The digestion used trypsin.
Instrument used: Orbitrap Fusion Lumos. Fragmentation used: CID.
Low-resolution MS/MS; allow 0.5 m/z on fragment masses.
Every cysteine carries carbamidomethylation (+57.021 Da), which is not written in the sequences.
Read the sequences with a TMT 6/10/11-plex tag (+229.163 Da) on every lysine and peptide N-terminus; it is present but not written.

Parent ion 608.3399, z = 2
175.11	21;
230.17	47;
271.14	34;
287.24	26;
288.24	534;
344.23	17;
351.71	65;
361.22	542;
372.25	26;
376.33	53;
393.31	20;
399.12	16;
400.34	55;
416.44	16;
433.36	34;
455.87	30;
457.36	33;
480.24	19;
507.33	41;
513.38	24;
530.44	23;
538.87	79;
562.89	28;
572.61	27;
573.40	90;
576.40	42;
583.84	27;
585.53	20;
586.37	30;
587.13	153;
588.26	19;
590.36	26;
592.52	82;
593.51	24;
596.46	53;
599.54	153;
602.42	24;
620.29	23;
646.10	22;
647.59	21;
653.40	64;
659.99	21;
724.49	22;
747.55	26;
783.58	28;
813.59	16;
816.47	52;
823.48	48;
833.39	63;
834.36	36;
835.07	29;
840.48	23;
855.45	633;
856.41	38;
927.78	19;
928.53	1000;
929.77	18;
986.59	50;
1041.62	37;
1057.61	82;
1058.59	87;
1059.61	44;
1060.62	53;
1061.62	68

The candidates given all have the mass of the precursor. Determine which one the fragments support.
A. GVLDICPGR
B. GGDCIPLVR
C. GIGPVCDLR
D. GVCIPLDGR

It's C: GIGPVCDLR.

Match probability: 0.99
Annotated peaks:
- y1, 175.11
- y2-NH3, 271.14
- b1, 287.24
- y2, 288.24
- a2, 372.25
- b2, 400.34
- b3, 457.36
- p-H2O 2+, 599.54
- b5, 653.40
- b6, 813.59
- y7, 816.47
- b7, 928.53
- b8, 1041.62